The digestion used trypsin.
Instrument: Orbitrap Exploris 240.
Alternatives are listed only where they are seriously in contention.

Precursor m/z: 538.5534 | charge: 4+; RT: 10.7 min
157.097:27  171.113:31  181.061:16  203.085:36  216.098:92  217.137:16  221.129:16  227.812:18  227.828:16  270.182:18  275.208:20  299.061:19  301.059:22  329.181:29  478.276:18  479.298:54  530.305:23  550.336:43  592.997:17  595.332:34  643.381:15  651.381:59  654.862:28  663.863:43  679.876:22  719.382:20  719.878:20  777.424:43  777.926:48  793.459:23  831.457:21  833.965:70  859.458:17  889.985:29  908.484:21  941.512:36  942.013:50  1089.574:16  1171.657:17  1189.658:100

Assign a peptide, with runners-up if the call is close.
VGISQLVQHPALDAATAGFKK
Chance of being right: 0.99

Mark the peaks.
1189.658: y12
216.098: internal-SQ
833.965: y16^2
651.381: y6
479.298: y4
942.013: y18^2+i
777.926: y15^2+i
550.336: y5
663.863: y13^2
777.424: y15^2
941.512: y18^2
595.332: y12^2
171.113: internal-GI
329.181: internal-ISQ
654.862: y13-18^2
157.097: b2
793.459: y8
530.305: b10^2
679.876: b13^2
908.484: y9
719.878: y14-17^2+i
275.208: y2
719.382: y14-17^2
478.276: internal-LVQH
270.182: b3
1171.657: y12-18

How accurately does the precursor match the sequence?
The theoretical m/z is 538.5535, which gives an error of -0.1 ppm.

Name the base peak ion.
m/z 1189.658 is y12: the last 12 residues (PALDAATAGFKK), charge 1+.